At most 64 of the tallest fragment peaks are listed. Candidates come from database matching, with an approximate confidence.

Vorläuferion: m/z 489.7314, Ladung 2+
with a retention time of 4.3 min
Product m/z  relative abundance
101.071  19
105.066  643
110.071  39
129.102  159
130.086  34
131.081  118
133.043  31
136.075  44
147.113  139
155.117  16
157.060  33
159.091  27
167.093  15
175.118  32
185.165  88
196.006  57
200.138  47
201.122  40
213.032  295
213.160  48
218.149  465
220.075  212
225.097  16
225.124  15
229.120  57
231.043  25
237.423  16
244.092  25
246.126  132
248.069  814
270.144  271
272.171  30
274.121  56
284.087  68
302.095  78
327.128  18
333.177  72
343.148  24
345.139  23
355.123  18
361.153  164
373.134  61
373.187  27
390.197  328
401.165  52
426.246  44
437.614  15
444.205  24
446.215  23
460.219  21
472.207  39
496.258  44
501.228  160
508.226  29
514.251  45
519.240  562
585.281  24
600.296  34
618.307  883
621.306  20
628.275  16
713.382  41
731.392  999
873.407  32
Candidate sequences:
1. SC[Carbamidomethyl]LVEGDAK	99%
Modified residues: carbamidomethylation on C2
Calculated mass: 977.4488 Da
Explained intensity: 74%
Backbone bonds with an ion: 8 of 8
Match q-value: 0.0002
Order not fixed by the main ion series: none
Fragment assignments:
m/z 129.102: y1-H2O
m/z 130.086: y1-NH3
m/z 133.043: imm C(cam)
m/z 147.113: y1
m/z 185.165: internal LV-CO
m/z 200.138: y2-H2O
m/z 201.122: y2-NH3
m/z 213.160: internal LV
m/z 218.149: y2
m/z 220.075: a2
m/z 229.120: internal VE
m/z 244.092: internal GDA
m/z 246.126: internal C[Carbamidomethyl]L-CO
m/z 248.069: b2
m/z 274.121: internal C[Carbamidomethyl]L
m/z 284.087: internal EGD-H2O
m/z 302.095: internal EGD
m/z 333.177: y3
m/z 361.153: b3
m/z 373.134: internal EGDA
m/z 373.187: internal C[Carbamidomethyl]LV
m/z 390.197: y4
m/z 401.165: internal VEGD
m/z 446.215: y8 2+
m/z 460.219: b4
m/z 501.228: y5-H2O
m/z 519.240: y5
m/z 600.296: y6-H2O
m/z 618.307: y6
m/z 628.275: b6-H2O
m/z 713.382: y7-H2O
m/z 731.392: y7
m/z 873.407: y8-H2O

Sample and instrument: Proteolysis was carried out with trypsin. MS used: Orbitrap Fusion Lumos.